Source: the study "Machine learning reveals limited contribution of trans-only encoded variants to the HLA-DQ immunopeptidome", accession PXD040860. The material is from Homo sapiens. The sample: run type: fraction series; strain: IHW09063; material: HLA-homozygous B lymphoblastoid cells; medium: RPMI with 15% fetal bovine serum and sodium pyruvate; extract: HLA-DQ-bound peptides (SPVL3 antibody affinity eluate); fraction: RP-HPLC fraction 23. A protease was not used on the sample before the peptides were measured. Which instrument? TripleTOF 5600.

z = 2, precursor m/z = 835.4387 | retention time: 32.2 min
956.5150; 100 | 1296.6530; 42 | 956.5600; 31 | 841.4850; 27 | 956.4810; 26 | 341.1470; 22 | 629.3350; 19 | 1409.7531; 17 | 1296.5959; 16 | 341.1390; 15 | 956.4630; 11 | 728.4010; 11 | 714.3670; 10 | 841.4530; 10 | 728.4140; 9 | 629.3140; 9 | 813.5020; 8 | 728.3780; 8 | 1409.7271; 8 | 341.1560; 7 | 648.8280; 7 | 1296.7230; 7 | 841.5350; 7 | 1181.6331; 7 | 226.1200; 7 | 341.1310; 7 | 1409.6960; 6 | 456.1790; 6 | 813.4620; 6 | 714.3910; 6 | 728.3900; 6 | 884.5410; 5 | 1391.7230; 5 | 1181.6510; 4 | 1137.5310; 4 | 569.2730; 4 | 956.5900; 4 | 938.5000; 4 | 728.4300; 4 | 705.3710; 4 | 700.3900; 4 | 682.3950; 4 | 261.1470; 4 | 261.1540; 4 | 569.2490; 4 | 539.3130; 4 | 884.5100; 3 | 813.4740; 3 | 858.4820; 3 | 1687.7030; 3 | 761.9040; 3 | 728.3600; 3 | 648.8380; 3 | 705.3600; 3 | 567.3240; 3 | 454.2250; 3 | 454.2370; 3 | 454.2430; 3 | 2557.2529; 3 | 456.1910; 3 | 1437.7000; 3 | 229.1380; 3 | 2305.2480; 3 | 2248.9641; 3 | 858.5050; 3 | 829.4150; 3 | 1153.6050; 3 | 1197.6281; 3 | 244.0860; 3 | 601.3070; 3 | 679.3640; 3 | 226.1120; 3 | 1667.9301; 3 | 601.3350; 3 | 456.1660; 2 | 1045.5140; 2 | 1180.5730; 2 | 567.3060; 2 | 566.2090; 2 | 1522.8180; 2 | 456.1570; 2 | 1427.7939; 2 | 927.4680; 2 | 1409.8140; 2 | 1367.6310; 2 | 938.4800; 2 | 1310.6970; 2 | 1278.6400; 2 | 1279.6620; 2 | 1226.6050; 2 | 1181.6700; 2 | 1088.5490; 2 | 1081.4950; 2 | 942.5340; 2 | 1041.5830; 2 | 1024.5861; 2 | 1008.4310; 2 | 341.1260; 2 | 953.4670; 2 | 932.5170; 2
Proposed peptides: {"IRETEVIDPQDLLE": "99%"}
Molecular formula: C72H120N18O27; Matched intensity: 44%; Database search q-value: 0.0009; Protein match: Syndecan-4 (SDC4, P31431); Organism: Homo sapiens
Marked peaks: 261.1470 [y2] | 714.3670 [y6] | 829.4150 [y7] | 1041.5830 [y9] | 629.3350 [b5] | 728.3900 [b6] | 841.4850 [b7] | 956.5150 [b8] | 1181.6331 [b10] | 1296.6530 [b11] | 648.8280 [b11^2+] | 1409.7271 [b12] | 705.3710 [b12^2+] | 1522.8180 [b13] | 761.9040 [b13^2+] | 1153.6050 [y10-NH3] | 938.5000 [b8-H2O] | 1278.6400 [b11-H2O] | 1279.6620 [b11-NH3] | 1391.7230 [b12-H2O] | 601.3350 [a5] | 341.1470 [internal DPQ] | 454.2370 [internal IDPQ] | 456.1790 [internal DPQD] | 567.3240 [internal PQDLL]